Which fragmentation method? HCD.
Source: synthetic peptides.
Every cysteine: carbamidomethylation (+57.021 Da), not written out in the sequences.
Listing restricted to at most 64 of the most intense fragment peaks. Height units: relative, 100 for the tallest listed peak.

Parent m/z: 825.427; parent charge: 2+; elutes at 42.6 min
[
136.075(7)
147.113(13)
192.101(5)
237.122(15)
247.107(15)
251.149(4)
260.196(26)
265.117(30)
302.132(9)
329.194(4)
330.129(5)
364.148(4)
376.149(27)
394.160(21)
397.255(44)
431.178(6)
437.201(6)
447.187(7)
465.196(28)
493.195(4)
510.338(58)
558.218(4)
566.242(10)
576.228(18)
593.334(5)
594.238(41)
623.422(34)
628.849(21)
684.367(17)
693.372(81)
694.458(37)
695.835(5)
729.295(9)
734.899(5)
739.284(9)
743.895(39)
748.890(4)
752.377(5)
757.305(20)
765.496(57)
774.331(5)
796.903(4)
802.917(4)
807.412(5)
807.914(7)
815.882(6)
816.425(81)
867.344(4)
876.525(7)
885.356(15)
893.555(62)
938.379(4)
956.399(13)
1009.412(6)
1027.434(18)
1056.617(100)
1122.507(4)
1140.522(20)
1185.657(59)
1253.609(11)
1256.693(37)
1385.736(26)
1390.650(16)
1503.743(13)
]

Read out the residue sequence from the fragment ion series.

Charge 2+ and m/z 825.427 put the neutral mass of the precursor at 1648.839 Da.

y ladder as read from the C-terminus, with water plus a proton (19.018) as the base:
y1 147.113: +128.095 = K
y2 260.196: +113.083 = L/I
y3 397.255: +137.059 = H
y4 510.338: +113.083 = L/I
y5 623.422: +113.084 = L/I
y6 694.458: +71.036 = A
y7 765.496: +71.038 = A
y8 893.555: +128.059 = Q
y9 1056.617: +163.062 = Y
y10 1185.657: +129.040 = E
y11 1256.693: +71.036 = A
y12 1385.736: +129.043 = E
Final y -> MH+: 264.11 = a mass that would fit T + Y

b ladder from the N-terminus, baseline proton = 1.007:
b2 265.117: +264.110 = a mass that would fit T + Y
b3 394.160: +129.043 = E
b4 465.196: +71.036 = A
b5 594.238: +129.042 = E
b6 757.305: +163.067 = Y
b7 885.356: +128.051 = Q
b8 956.399: +71.043 = A
b9 1027.434: +71.035 = A
b10 1140.522: +113.088 = L/I
b11 1253.609: +113.087 = L/I
b12 1390.650: +137.041 = H
b13 1503.743: +113.093 = L/I
(MH+ - H2O) less the final b ion: 128.09 = K

What the steps support is [264.110 Da]EAEYQAALLHLK; they leave the rest open. I and L are not distinguished.

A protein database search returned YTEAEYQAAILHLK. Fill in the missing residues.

The gap of 264.110 is YT, calculated 264.111.
Peptide mass: 1648.846 Da (calculated).

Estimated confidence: near certain, 99%
Matched peaks:
* 147.113 = y1
* 260.196 = y2
* 397.255 = y3
* 510.338 = y4
* 623.422 = y5
* 694.458 = y6
* 765.496 = y7
* 893.555 = y8
* 1056.617 = y9
* 1185.657 = y10
* 593.334 = y10++
* 1256.693 = y11
* 628.849 = y11++
* 1385.736 = y12
* 693.372 = y12++
* 743.895 = y13++
* 265.117 = b2
* 394.160 = b3
* 465.196 = b4
* 594.238 = b5
* 757.305 = b6
* 885.356 = b7
* 956.399 = b8
* 1027.434 = b9
* 1140.522 = b10
* 1253.609 = b11
* 1390.650 = b12
* 695.835 = b12++
* 1503.743 = b13
* 752.377 = b13++
* 876.525 = y8-NH3
* 684.367 = y12-H2O++
* 734.899 = y13-H2O++
* 247.107 = b2-H2O
* 376.149 = b3-H2O
* 447.187 = b4-H2O
* 576.228 = b5-H2O
* 739.284 = b6-H2O
* 867.344 = b7-H2O
* 938.379 = b8-H2O
* 1122.507 = b10-H2O
* 237.122 = a2
* 437.201 = a4
* 566.242 = a5
* 816.425 = precursor-H2O++
* 251.149 = int(LH)
* 302.132 = int(TEA)
* 330.129 = int(EAE)
* 364.148 = int(AEY)
* 431.178 = int(TEAE)
* 493.195 = int(EAEY)
* 136.075 = Imm-Y